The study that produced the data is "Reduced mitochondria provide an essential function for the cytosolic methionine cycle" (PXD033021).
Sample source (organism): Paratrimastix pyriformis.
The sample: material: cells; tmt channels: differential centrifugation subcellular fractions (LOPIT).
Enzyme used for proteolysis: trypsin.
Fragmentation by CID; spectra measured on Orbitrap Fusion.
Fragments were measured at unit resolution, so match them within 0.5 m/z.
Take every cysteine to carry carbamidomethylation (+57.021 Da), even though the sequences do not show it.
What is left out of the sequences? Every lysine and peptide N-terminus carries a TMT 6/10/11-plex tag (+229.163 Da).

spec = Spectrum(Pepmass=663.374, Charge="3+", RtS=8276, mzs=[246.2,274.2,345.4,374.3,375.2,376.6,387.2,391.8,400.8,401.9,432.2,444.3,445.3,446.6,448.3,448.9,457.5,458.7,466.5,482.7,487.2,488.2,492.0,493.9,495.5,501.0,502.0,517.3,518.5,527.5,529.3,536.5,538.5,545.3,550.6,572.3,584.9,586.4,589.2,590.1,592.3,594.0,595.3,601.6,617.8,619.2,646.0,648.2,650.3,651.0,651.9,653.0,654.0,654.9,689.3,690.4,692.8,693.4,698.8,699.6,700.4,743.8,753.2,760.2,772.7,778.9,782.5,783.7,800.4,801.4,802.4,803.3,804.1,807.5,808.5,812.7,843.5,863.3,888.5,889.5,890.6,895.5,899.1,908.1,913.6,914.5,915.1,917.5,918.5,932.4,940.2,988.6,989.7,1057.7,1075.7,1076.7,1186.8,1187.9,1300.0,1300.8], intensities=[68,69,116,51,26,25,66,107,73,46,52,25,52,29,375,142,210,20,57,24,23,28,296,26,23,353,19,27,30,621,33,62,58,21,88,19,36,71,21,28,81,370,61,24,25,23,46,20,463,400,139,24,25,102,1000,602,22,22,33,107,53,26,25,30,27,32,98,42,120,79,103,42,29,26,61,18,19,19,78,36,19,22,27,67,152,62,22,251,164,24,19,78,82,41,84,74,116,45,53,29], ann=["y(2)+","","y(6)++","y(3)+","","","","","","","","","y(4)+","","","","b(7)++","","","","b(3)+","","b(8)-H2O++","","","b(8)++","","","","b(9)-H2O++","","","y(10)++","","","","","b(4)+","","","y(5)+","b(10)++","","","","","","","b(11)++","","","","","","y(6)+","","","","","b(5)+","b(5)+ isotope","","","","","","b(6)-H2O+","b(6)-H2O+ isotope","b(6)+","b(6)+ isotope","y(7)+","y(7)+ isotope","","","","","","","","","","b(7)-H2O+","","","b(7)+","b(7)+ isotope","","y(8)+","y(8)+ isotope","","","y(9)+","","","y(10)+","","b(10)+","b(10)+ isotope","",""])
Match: GAQ(deam)VLTISADLPFAQAR (prob. 95%)
Elemental formula: C86[13C]4H147N22[15N]O27; Share of listed intensity explained: 57%; Bonds covered: 13 of 16; Source protein: Thiol peroxidase (PAPYR_3549, A0ABQ8UNY7); Residues: 78-94; Observed mass: 1987.100 Da; Residues the ladder does not order: G1-Q3, A16-R17